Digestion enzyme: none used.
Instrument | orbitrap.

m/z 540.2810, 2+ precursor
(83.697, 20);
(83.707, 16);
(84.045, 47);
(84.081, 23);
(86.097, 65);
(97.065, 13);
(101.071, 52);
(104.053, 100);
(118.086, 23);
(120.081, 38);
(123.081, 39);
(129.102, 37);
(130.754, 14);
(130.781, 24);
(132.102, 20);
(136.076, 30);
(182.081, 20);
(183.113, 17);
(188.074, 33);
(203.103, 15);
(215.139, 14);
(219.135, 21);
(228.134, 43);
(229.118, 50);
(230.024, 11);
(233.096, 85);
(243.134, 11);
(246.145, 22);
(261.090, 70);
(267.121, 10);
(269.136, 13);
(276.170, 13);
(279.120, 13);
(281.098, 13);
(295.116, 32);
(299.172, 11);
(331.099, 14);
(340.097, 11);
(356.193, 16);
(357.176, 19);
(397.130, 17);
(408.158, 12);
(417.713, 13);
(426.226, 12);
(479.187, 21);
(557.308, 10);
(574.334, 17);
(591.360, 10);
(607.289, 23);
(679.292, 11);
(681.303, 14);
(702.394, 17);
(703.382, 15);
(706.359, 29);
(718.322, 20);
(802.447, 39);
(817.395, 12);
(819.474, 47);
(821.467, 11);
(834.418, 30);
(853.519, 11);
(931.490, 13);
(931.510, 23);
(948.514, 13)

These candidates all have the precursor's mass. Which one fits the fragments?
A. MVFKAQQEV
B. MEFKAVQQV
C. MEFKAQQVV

The answer is B. A count of matched b and y ions gives 2 for A, 10 for B and 6 for C.

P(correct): 0.99
Peak annotations: E-H2O immonium 84.045; K-NH3 immonium 84.081; Q immonium 101.071; M immonium 104.053; y1 118.086; F immonium 120.081; y2-H2O 228.134; y2-NH3 229.118; a2 233.096; y2 246.145; b2 261.090; internal FK 276.170; internal AVQ 299.172; y3-H2O 356.193; y3-NH3 357.176; b3 408.158; b7^2 417.713; b5 607.289; b6 706.359; y7-NH3 802.447; b7-NH3 817.395; y7 819.474; b7 834.418; y8-NH3 931.490; y8 948.514